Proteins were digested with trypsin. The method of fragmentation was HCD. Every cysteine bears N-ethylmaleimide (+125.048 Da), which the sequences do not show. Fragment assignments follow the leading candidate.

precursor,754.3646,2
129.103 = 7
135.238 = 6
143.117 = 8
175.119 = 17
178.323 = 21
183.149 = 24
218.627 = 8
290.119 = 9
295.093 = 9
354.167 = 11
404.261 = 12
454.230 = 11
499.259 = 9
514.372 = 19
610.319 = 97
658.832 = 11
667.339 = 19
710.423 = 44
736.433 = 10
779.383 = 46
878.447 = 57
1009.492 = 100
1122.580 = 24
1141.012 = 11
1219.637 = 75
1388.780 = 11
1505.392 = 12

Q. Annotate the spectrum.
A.
404.261: y3 +TRK
779.383: y6 +DME
878.447: y7 +V
1009.492: y8 +M
1122.580: y9 +I
1219.637: y10 +P
610.319: y10^2+
667.339: y11^2+ +N
499.259: b5
129.103: y1-18
658.832: y11-17^2+

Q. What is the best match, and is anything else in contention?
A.
1) SSNPIMVDMETRK (confidence 99%)

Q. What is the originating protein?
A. Coronin (RHTO0S_03e07602g, A0A061AMA5, Rhodotorula toruloides), residues 388 to 400 (other genes whose proteins hold it: 2).

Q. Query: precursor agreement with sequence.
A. theoretical_mz=754.3658; error=-1.6 ppm.

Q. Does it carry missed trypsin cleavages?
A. Missed cleavages: 1; C-terminal to R12.